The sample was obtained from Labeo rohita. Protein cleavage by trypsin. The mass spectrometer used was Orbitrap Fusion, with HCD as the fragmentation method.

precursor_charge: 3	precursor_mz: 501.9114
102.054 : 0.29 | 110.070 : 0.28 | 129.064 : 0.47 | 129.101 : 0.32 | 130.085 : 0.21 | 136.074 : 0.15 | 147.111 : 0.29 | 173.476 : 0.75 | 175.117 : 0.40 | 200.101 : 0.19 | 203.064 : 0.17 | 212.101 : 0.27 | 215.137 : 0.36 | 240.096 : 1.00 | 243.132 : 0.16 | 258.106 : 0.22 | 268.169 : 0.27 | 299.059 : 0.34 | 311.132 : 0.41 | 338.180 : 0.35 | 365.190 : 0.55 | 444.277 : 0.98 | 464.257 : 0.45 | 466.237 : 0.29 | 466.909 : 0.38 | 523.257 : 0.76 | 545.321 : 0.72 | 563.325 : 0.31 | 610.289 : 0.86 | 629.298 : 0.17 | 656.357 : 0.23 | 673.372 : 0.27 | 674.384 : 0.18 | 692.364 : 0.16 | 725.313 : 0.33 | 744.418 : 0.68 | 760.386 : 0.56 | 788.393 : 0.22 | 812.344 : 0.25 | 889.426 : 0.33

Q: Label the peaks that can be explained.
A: {"175.117": "y1", "338.180": "y2", "466.237": "y3", "523.257": "y4", "610.289": "y5", "725.313": "y6", "812.344": "y7", "365.190": "b3", "464.257": "b4", "563.325": "b5", "692.364": "b6", "102.054": "Imm-E", "110.070": "Imm-H", "136.074": "Imm-Y"}

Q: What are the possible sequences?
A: INHVVESDSGQYR
Match confidence: firm

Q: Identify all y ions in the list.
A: y1, y2, y3, y4, y5, y6 and y7.

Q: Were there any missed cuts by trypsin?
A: None were missed.

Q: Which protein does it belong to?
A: Basement membrane-specific heparan sulfate proteoglycan core-like protein (ROHU_029862, A0A498LVR7), residues 2542 to 2554; it is shared, with other genes numbering 1.

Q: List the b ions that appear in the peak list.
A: b3, b4, b5 and b6.